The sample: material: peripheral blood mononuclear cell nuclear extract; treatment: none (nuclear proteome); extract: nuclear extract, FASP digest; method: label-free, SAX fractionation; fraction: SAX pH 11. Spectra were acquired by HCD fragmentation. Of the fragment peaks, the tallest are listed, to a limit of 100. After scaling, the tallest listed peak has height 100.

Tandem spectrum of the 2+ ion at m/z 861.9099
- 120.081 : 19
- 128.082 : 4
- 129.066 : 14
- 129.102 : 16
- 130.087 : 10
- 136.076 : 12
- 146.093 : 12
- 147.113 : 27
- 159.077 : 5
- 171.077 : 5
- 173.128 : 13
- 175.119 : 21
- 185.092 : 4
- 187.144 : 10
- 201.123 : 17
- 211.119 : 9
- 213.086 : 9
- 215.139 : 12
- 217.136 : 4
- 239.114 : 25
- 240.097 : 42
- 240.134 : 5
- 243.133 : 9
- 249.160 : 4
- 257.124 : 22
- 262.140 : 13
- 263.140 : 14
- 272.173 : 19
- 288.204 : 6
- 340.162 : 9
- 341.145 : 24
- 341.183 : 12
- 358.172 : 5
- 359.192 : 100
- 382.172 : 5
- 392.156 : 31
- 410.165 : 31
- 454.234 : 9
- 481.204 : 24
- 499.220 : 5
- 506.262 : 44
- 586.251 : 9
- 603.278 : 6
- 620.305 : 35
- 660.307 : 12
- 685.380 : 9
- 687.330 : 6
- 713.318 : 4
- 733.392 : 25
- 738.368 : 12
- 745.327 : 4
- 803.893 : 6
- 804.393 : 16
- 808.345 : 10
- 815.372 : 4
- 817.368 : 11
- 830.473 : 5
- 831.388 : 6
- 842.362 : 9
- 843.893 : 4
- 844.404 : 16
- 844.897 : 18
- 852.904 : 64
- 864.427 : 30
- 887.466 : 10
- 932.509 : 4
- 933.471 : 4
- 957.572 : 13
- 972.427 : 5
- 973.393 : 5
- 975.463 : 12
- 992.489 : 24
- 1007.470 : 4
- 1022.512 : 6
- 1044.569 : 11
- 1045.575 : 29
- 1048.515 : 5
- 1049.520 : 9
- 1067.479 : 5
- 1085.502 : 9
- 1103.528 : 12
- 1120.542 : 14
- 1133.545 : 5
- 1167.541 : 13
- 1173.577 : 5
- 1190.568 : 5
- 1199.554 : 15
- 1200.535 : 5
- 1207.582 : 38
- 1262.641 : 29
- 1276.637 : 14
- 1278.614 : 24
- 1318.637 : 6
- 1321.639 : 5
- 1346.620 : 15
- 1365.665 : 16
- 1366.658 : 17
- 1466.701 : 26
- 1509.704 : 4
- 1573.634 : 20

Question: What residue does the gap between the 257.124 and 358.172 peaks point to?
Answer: The step is 101.048; threonine (T) has residue mass 101.048 and matches it.

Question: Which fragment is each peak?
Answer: 120.081 [imm. F], 129.102 [y_1-H2O], 130.087 [y_1-NH3], 147.113 [y_1], 159.077 [int(SA)], 185.092 [int(PD-CO)], 213.086 [int(PD)], 239.114 [b_2-H2O], 240.097 [b_2-NH3], 257.124 [b_2], 262.140 [y_2], 340.162 [b_3-H2O], 341.145 [b_3-NH3], 341.183 [y_3-H2O], 358.172 [b_3], 359.192 [y_3], 499.220 [b_5-NH3], 506.262 [y_4], 586.251 [b_6-NH3], 603.278 [b_6], 620.305 [y_5], 713.318 [b_7-H2O], 733.392 [y_6], 842.362 [b_8-NH3], 852.904 [p-H2O²⁺], 864.427 [y_7], 972.427 [b_9-H2O], 973.393 [b_9-NH3], 975.463 [y_8-NH3], 992.489 [y_8], 1085.502 [b_10-H2O], 1103.528 [b_10], 1120.542 [y_9], 1190.568 [y_10-NH3], 1199.554 [b_11-H2O], 1200.535 [b_11-NH3], 1207.582 [y_10], 1278.614 [y_11], 1346.620 [b_12-H2O], 1365.665 [y_12], 1366.658 [y_12 M+1], 1466.701 [y_13]

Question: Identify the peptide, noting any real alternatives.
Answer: QQTSASQQMLNFPDK
P(correct): 99%

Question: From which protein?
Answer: SWI/SNF complex subunit SMARCC2 (SMARCC2, Q8TAQ2), residues 550 to 564.

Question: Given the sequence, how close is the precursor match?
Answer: That is an error of +0.6 ppm, since the calculated m/z is 861.9094.